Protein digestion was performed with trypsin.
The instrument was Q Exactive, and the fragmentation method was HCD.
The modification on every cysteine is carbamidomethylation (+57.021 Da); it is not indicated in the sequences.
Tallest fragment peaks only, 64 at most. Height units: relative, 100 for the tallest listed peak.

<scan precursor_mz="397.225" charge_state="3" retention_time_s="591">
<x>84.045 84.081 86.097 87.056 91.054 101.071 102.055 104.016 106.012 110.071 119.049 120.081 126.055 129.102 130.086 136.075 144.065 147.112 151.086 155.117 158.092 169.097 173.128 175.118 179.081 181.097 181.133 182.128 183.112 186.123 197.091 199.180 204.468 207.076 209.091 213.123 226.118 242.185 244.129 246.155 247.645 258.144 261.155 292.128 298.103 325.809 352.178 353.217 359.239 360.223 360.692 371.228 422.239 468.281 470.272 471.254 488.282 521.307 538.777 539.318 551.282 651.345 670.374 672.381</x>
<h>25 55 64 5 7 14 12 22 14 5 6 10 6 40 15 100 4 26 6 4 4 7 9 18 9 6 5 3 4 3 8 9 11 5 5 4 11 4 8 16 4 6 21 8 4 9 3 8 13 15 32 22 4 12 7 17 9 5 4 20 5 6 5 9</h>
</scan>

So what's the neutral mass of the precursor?
The expression (m/z − 1.00728) × 3 evaluates to 1188.653 Da.

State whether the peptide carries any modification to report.
Negative.

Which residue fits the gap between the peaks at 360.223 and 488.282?
Between the peaks lies a gap of 128.059, matching glutamine (Q), for which the residue mass is 128.059.

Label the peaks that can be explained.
{"y1": 147.112, "y2": 261.155, "y3": 360.223, "y4": 488.282, "y5": 651.345, "b2": 242.185, "b3": 371.228, "b4": 468.281, "b5": 539.318, "y1-H2O": 129.102, "y1-NH3": 130.086, "y2-NH3": 244.129, "y4-H2O": 470.272, "y4-NH3": 471.254, "b3-H2O": 353.217, "b5-H2O": 521.307, "internal PA": 169.097, "internal YQ": 292.128, "immonium E-H2O": 84.045, "immonium K-NH3": 84.081, "immonium L/I": 86.097, "immonium N": 87.056, "immonium Q": 101.071, "immonium E": 102.055, "immonium Y": 136.075}

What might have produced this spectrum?
1. KLEPAYQVNK, probability 99%

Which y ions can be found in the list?
y1, y2, y3, y4 and y5.

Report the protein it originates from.
Myosin-binding protein C, cardiac-type (Mybpc3, O70468), residues 364 to 373.